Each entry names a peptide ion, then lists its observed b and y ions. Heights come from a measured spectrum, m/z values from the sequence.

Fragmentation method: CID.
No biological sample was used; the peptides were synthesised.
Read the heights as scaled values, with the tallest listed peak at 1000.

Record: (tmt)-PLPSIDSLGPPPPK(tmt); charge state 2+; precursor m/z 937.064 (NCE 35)
    327.223=20 = b1
    376.276=260 = y1
    440.307=520 = b2
    473.328=230 = y2
    537.360=20 = b3
    570.381=490 = y3
    624.392=110 = b4
    625.371=30 = y10++
    667.434=590 = y4
    668.887=140 = y11++
    717.414=60 = y12++
    737.476=140 = b5
    764.487=810 = y5
    821.508=670 = y6
    852.503=950 = b6
    939.535=100 = b7
    1021.624=660 = y8
    1052.619=440 = b8
    1109.640=1000 = b9
    1136.651=170 = y9
    1206.693=260 = b10
    1249.735=50 = y10
    1303.746=90 = b11
    1336.767=30 = y11
    1400.799=30 = b12
    1433.820=540 = y12
    1497.851=10 = b13
    1546.904=20 = y13

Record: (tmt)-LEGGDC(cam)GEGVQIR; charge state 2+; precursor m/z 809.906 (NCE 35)
    288.203=20 = y2
    343.254=140 = b1
    416.262=20 = y3
    472.297=270 = b2
    515.330=30 = y4
    529.318=60 = b3
    572.352=390 = y5
    586.340=50 = b4
    701.394=1000 = y6
    758.416=60 = y7
    861.397=90 = b6
    918.446=890 = y8
    1033.473=40 = y9
    1047.461=360 = b8
    1090.495=60 = y10
    1104.483=140 = b9
    1147.516=350 = y11
    1203.551=140 = b10
    1276.559=230 = y12
    1331.610=120 = b11
    1444.694=140 = b12

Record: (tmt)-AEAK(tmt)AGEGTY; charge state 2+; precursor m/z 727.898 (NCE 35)
    283.129=10 = y2
    301.207=80 = b1
    430.250=340 = b2
    465.295=160 = b5++
    493.805=190 = b6++
    501.287=80 = b3
    558.327=1000 = b7++
    577.798=20 = y9++
    586.837=300 = b8++
    597.251=20 = y6
    637.361=590 = b9++
    858.545=70 = b4
    929.582=40 = b5
    954.509=110 = y7
    986.604=20 = b6
    1025.547=210 = y8
    1115.646=30 = b7
    1154.589=130 = y9
    1172.668=20 = b8

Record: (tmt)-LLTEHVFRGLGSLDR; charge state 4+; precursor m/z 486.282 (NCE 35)
    175.119=120 = y1
    290.146=20 = y2
    343.254=50 = b1
    403.230=220 = y3
    409.247=60 = b8+++
    412.247=610 = b5++
    419.567=1000 = y11+++
    428.254=30 = b9+++
    437.249=40 = y8++
    456.338=210 = b2
    461.782=160 = b6++
    462.581=30 = y12+++
    465.949=70 = b10+++
    510.783=590 = y9++
    513.966=60 = b12+++
    533.958=30 = y14+++
    547.283=90 = y5
    551.661=60 = b13+++
    557.386=120 = b3
    560.317=750 = y10++
    590.003=530 = b14+++
    628.847=470 = y11++
    641.877=20 = b9++
    660.367=10 = y6
    686.429=430 = b4
    693.368=70 = y12++
    698.419=20 = b10++
    717.389=30 = y7
    726.930=30 = b11++
    743.892=10 = y13++
    770.446=30 = b12++
    800.434=20 = y14++
    823.488=20 = b5

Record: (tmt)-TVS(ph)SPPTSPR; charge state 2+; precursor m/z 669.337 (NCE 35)
    272.172=170 = y2
    331.218=100 = b1
    359.204=120 = y3
    371.198=10 = y7++
    430.286=150 = b2
    460.251=30 = y4
    504.232=20 = y9++
    557.304=80 = y5
    597.285=50 = b3
    654.357=1000 = y6
    684.317=80 = b4
    741.389=890 = y7
    781.369=30 = b5
    908.387=70 = y8
    979.470=50 = b7
    1007.456=40 = y9
    1066.502=30 = b8
    1163.555=20 = b9

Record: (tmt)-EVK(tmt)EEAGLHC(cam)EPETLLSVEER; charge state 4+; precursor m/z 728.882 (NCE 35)
    304.162=60 = y2
    310.156=20 = y5++
    359.213=20 = b1
    433.204=40 = y3
    472.794=30 = b4++
    484.613=150 = b9+++
    532.273=60 = y4
    533.587=10 = y13+++
    537.316=30 = b5++
    538.285=240 = y9++
    572.834=30 = b6++
    580.971=1000 = b11+++
    586.812=150 = y10++
    590.289=10 = y15+++
    601.345=180 = b7++
    613.322=80 = b12+++
    613.968=20 = y16+++
    619.305=190 = y5
    651.333=20 = y11++
    656.336=160 = b13+++
    656.983=40 = y17+++
    657.887=290 = b8++
    690.019=120 = b14+++
    699.997=20 = y18+++
    732.389=20 = y6
    765.408=100 = b16+++
    794.419=60 = b17+++
    799.878=50 = y13++
    806.432=50 = b10++
    819.083=20 = y19+++
    845.473=60 = y7
    852.106=30 = y20+++
    856.420=50 = y14++
    870.953=510 = b11++
    884.930=10 = y15++
    913.470=50 = b20+++
    919.480=80 = b12++
    920.449=60 = y16++
    946.520=70 = y8
    984.001=20 = b13++
    984.970=20 = y17++
    1034.525=10 = b14++
    1075.563=20 = y9
    1091.067=20 = b15++
    1172.616=260 = y10
    1301.658=40 = y11
    1314.767=60 = b8
    1461.689=20 = y12